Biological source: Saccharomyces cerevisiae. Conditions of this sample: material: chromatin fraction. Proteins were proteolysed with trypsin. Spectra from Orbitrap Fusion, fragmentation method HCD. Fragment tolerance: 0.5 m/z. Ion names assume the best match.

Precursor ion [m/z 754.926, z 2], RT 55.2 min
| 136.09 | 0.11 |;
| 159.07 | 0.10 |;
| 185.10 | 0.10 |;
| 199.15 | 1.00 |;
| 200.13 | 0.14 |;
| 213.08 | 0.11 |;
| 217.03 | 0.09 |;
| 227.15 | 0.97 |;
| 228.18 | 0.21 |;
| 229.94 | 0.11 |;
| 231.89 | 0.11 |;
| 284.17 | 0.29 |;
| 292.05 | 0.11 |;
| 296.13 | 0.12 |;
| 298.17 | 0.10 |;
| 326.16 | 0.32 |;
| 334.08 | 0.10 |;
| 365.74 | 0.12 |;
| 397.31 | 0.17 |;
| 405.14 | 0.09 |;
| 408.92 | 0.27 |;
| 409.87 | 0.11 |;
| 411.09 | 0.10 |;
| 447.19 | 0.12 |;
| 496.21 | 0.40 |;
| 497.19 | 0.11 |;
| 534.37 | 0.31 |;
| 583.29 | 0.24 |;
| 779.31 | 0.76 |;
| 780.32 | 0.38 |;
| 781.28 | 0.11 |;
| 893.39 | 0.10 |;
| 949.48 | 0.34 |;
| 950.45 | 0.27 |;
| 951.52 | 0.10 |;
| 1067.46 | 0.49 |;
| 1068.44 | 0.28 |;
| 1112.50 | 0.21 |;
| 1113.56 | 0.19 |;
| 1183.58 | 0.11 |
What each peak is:
y2	284.17
y4	496.21
y5	583.29
y7	779.31
y8++	447.19
y9	949.48
y10	1112.50
y11	1183.58
b2	227.15
b3	326.16
b4	397.31
a2	199.15
a3	298.17
imm Y	136.09
y4 iso1	497.19
y7 iso1	780.32
Sequence: ILVAYGLPVSPDEK[Label:13C(6)15N(2)] (0.99)
Modified residues: a heavy SILAC label on K14 | Explained intensity: 59% | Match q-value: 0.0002 | Residues the ladder does not order: P8-V9, P11-D12, E13-K14